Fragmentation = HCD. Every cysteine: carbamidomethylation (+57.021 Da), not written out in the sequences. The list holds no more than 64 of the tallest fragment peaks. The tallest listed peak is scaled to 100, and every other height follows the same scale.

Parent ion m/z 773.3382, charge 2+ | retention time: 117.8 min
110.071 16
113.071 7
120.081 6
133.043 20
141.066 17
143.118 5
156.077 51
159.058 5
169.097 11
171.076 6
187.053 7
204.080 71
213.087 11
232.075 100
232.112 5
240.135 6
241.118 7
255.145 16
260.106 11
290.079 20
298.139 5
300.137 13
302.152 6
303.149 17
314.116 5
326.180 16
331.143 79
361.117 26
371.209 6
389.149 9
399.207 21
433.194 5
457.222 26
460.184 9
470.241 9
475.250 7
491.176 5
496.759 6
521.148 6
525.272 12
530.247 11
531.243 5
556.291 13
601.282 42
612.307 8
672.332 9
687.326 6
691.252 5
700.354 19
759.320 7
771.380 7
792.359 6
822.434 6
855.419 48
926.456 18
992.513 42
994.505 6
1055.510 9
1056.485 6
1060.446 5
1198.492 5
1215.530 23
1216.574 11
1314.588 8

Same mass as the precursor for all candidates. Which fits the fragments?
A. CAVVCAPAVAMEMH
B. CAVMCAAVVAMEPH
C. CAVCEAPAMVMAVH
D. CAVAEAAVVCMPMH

Answer: C

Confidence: almost certain
Fragment annotation: y1 156.077, y2 255.145, y3 326.180, y4 457.222, y5 556.291, y6 687.326, y8 855.419, y9 926.456, y11 1215.530, y12 1314.588, b2 232.075, b3 331.143, b4 491.176, b6 691.252, a1 133.043, a2 204.080, a3 303.149, internal AP 169.097, internal VC-CO 232.112, internal APA 240.135, internal VC 260.106, internal CE 290.079, internal EAP 298.139, internal PAM 300.137, internal AMV 302.152, internal CEA 361.117, internal VCE 389.149, internal PAMV 399.207, internal AMVM 433.194, internal AVCE 460.184, internal PAMVM 530.247, internal PAMVMA 601.282, immonium H 110.071